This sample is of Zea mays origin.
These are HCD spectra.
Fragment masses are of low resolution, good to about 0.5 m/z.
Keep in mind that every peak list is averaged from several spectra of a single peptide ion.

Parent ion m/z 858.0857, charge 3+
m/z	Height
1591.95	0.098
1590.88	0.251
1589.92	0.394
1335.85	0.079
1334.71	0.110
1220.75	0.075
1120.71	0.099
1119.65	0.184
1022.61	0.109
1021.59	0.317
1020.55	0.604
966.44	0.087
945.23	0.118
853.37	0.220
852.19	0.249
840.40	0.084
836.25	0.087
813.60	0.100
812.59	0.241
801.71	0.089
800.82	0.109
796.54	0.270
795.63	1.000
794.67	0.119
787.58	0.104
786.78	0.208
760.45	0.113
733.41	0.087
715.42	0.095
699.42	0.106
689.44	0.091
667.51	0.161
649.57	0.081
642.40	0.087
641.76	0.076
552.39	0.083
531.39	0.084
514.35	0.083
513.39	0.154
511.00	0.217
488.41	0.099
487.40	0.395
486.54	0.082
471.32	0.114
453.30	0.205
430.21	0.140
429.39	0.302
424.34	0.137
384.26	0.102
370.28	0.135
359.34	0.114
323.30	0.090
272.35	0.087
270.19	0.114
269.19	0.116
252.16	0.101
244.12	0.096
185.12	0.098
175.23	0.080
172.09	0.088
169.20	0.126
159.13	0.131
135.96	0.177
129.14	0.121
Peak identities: 175.23: y1; 359.34: y3; 487.40: y4; 689.44: y6; 760.45: y7; 429.39: y8^2; 1020.55: y9; 511.00: y9^2; 1119.65: y10; 1220.75: y11; 1334.71: y12; 1589.92: y15; 795.63: y15^2; 945.23: y17^2; 172.09: b2; 269.19: b3; 840.40: y8-NH3; 252.16: b3-NH3; 323.30: b4-NH3; 424.34: b5-NH3; 966.44: b9-NH3; 244.12: y2-H2O or y4^2; 135.96: imm. Y; 159.13: imm. W; 488.41: y4 isotope; 1021.59: y9 isotope; 1120.71: y10 isotope; 1335.85: y12 isotope; 1590.88: y15 isotope
Peptide: GNPATNEWIPSANTVYPASDKPSR [very strong, 99%]
Monoisotopic mass: 2571.2354 Da; Intensity explained: 57%; Cleavages seen: 14 of 23; Residues whose order the peaks leave open: G1-N2, A4-E7, W8-I9, P10-A12, S19-D20, P22-S23